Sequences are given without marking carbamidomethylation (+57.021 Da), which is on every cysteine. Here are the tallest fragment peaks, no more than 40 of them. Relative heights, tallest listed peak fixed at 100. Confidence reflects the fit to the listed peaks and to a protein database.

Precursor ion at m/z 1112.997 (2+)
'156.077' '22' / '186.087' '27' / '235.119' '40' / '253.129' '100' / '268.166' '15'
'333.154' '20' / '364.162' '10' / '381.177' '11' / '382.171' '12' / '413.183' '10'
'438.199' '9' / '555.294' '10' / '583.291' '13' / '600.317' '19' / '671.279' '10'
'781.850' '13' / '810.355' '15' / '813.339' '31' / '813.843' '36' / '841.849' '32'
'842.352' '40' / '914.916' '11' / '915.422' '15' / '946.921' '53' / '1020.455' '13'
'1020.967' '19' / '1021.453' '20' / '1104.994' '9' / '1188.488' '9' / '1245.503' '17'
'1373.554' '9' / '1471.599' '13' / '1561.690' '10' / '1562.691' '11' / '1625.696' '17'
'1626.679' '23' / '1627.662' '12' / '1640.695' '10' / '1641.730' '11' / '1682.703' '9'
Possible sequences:
* ANFPLGPGPEGPMAAM[Oxidation]SAMEPH, 0.50
* ANFPLGPGPEGPM[Oxidation]AAMSAMEPH, 0.45
From protein: Single-stranded DNA-binding protein 4 (SSBP4, Q9BWG4)
Position in protein: 303-324
Taxon: Homo sapiens
Neutral mass: 2223.979 Da
Fragment assignments, taking the likeliest candidate: y1 at 156.08, b2 at 186.09, y2-H2O at 235.12, y2 at 253.13, internal PLG at 268.17, b3 at 333.15, y3-H2O at 364.16, internal PGPE at 381.18, y3 at 382.17, b4-NH3 at 413.18, internal PGPEG at 438.20, b6-NH3 at 583.29, b6 at 600.32, y6 at 671.28, y16++ at 813.34, y16++ iso1 at 813.84, y17++ at 841.85, y17++ iso1 at 842.35, y19-CH4SO++ at 914.92, y19-CH4SO++ iso1 at 915.42, y19++ at 946.92, y20++ at 1020.46, y11 at 1188.49, y12 at 1245.50, y14 at 1471.60, y16 at 1625.70, b17 at 1641.73, y17 at 1682.70

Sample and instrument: This sample is of Homo sapiens origin. For these spectra the fragmentation method was HCD.